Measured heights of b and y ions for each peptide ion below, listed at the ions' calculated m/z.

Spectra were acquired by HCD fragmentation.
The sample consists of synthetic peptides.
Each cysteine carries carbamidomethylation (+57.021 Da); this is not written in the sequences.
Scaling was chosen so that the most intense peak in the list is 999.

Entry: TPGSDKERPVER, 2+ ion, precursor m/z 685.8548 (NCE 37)
175.119 639 y_1
199.108 70 b_2
304.162 70 y_2
343.161 80 b_4
457.264 999 y_7^2
458.188 120 b_5
500.283 410 y_4
558.294 90 y_9^2
586.805 230 y_10^2
635.331 380 y_11^2
656.384 120 y_5
1196.591 190 b_11

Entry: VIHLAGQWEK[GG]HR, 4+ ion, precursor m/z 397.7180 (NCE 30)
156.593 70 y_2^2
175.119 380 y_1
175.613 20 b_3^2
213.160 30 b_2
232.155 20 b_4^2
267.674 20 b_5^2
277.662 150 y_3^2
312.178 509 y_2
333.170 120 y_6^3
342.183 40 y_4^2
350.219 589 b_3
435.222 380 y_5^2
459.237 999 y_10^3
463.303 110 b_4
496.932 200 y_11^3
499.252 110 y_6^2
527.763 529 y_7^2
534.340 80 b_5
554.316 639 y_3
563.281 659 y_8^2
619.823 799 y_9^2
683.358 629 y_4
688.353 150 y_10^2
719.420 20 b_7
869.438 420 y_5
997.496 20 y_6
1054.518 80 y_7
1125.555 60 y_8

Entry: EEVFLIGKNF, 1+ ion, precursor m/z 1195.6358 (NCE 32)
166.086 40 y_1
259.092 559 b_2
280.129 220 y_2
358.161 999 b_3
408.224 240 y_3
465.246 440 y_4
505.229 669 b_4
578.330 240 y_5
618.313 460 b_5
691.414 100 y_6
731.397 50 b_6
1030.557 80 b_9

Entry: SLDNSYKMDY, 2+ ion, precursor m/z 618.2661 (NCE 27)
182.081 410 y_1
201.123 659 b_2
297.108 240 y_2
316.150 240 b_3
428.149 60 y_3
430.193 40 b_4
517.225 60 b_5
556.244 270 y_4
574.750 20 y_9^2
680.289 30 b_6
719.307 290 y_5
806.339 260 y_6
808.384 30 b_7
920.382 330 y_7
939.424 150 b_8
1035.409 999 y_8
1054.451 260 b_9

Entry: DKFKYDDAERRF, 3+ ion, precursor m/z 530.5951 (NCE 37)
166.086 50 y_1
239.648 90 y_3^2
244.129 90 b_2
304.169 50 y_4^2
322.187 30 y_2
339.688 340 y_5^2
391.198 80 b_3
397.201 220 y_6^2
454.715 60 y_7^2
478.288 60 y_3
536.246 330 y_8^2
600.294 999 y_9^2
673.828 879 y_10^2
678.368 60 y_5
737.875 10 y_11^2
793.395 40 y_6
908.422 20 y_7
912.410 10 b_7
1071.485 20 y_8

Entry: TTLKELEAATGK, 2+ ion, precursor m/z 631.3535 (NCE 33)
147.113 460 y_1
203.103 659 b_2
204.134 799 y_2
305.182 759 y_3
316.187 50 b_3
376.219 340 y_4
408.229 20 b_7^2
443.748 40 b_8^2
444.282 70 b_4
447.256 440 y_5
473.764 619 y_9^2
479.266 10 b_9^2
529.790 20 b_10^2
530.306 519 y_10^2
558.301 60 b_11^2
573.324 260 b_5
576.299 310 y_6
580.830 270 y_11^2
686.408 90 b_6
689.383 480 y_7
815.451 80 b_7
818.425 999 y_8
886.488 90 b_8
946.520 599 y_9
957.525 80 b_9
1058.573 40 b_10
1059.604 280 y_10
1115.594 20 b_11

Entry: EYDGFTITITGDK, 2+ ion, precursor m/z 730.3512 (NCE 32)
147.113 140 y_1
262.140 80 y_2
293.113 80 b_2
319.161 280 y_3
408.140 20 b_3
420.209 799 y_4
465.162 20 b_4
533.293 270 y_5
634.341 829 y_6
747.425 500 y_7
848.472 999 y_8
995.541 180 y_9
1052.562 330 y_10
1167.589 440 y_11

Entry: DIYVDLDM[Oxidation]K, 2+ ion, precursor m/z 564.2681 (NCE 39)
147.113 210 y_1
229.118 939 b_2
294.148 999 y_2
392.182 120 b_3
409.175 430 y_3
491.250 40 b_4
522.259 340 y_4
606.277 130 b_5
637.286 619 y_5
736.355 310 y_6
899.418 200 y_7

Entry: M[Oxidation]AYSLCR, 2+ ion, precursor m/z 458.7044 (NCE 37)
175.119 340 y_1
219.080 180 b_2
335.150 210 y_2
382.143 70 b_3
448.234 220 y_3
535.266 999 y_4
698.329 719 y_5
769.366 260 y_6

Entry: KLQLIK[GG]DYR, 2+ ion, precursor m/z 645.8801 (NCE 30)
175.119 110 y_1
242.186 70 b_2
338.182 999 y_2
370.245 100 b_3
453.209 70 y_3
483.329 80 b_4
525.291 40 y_7^2
581.833 40 y_8^2
596.413 90 b_5
695.347 260 y_4
808.431 310 y_5
838.551 40 b_6
921.515 420 y_6
953.578 430 b_7
1049.574 699 y_7
1162.658 390 y_8

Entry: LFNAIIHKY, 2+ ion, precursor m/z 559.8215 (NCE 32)
182.081 70 y_1
261.160 470 b_2
310.176 490 y_2
372.724 20 y_6^2
375.203 270 b_3
429.745 120 y_7^2
446.240 230 b_4
447.235 869 y_3
469.285 10 b_8^2
503.279 170 y_8^2
559.324 140 b_5
560.319 519 y_4
672.408 20 b_6
673.403 300 y_5
744.440 380 y_6
809.467 30 b_7
858.483 999 y_7
1005.552 280 y_8

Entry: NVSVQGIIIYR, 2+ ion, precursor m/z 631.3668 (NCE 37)
175.119 340 y_1
214.119 350 b_2
301.151 90 b_3
338.182 110 y_2
451.266 120 y_3
564.350 150 y_4
677.434 70 y_5
734.456 460 y_6
862.515 609 y_7
961.583 260 y_8
1048.615 999 y_9

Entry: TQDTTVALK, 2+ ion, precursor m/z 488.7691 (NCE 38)
147.113 999 y_1
230.114 410 b_2
260.197 559 y_2
331.234 829 y_3
345.140 100 b_3
430.302 330 y_4
531.350 270 y_5
632.398 340 y_6
747.425 569 y_7
875.483 50 y_8